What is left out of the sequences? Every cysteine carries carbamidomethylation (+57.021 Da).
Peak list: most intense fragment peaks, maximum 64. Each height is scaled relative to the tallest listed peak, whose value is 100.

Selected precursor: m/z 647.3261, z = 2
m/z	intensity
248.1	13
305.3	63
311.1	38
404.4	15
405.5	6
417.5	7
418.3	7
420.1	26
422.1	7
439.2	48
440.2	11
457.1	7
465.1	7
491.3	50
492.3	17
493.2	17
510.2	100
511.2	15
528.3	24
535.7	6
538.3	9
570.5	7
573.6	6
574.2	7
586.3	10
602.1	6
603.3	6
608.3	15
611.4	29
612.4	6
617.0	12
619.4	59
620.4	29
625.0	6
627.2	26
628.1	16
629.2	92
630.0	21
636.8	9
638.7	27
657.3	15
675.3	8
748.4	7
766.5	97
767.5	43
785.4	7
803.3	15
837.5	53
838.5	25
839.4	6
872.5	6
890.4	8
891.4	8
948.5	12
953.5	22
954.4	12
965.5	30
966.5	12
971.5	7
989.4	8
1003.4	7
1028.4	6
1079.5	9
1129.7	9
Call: EAQQAFQSVGTK
Match confidence: near certain
PTMs: none
Molecular formula: C55H88N16O20
Calculated mass: 1292.6361 Da
Precursor error: +1.2 ppm
Explained intensity: 64%
Protein: Bifunctional glutamate/proline--tRNA ligase (EPRS1, P07814)
Measured neutral mass: 1292.638 Da
Termini: one end was not made by the enzyme
Annotated peaks: 248.1 is y(2) +TK, 305.3 is y(3) +G, 404.4 is y(4) +V, 491.3 is y(5) +S, 619.4 is y(6) +Q, 766.5 is y(7) +F, 837.5 is y(8) +A, 965.5 is y(9) +Q, 457.1 is b(4), 528.3 is b(5) +A, 675.3 is b(6) +F, 803.3 is b(7) +Q, 890.4 is b(8) +S, 989.4 is b(9) +V, 748.4 is y(7)-18, 948.5 is y(9)-17, 311.1 is b(3)-18, 439.2 is b(4)-18, 510.2 is b(5)-18, 657.3 is b(6)-18, 785.4 is b(7)-18, 872.5 is b(8)-18, 971.5 is b(9)-18, 1028.4 is b(10)-18, 638.7 is parent-18^2+, 492.3 is y(5) M+1, 620.4 is y(6) M+1, 767.5 is y(7) M+1, 838.5 is y(8) M+1, 966.5 is y(9) M+1

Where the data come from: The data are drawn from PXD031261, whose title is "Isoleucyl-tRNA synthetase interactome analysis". The sample was prepared from Homo sapiens. Sample details: strain: HEK293T; material: cells; extract: anti-Flag affinity purification eluate, in-gel tryptic digest. The peptides come from proteins digested with trypsin. The instrument was Orbitrap Fusion Lumos, and the fragmentation method was CID. Expect fragment mass errors of up to 0.5 m/z.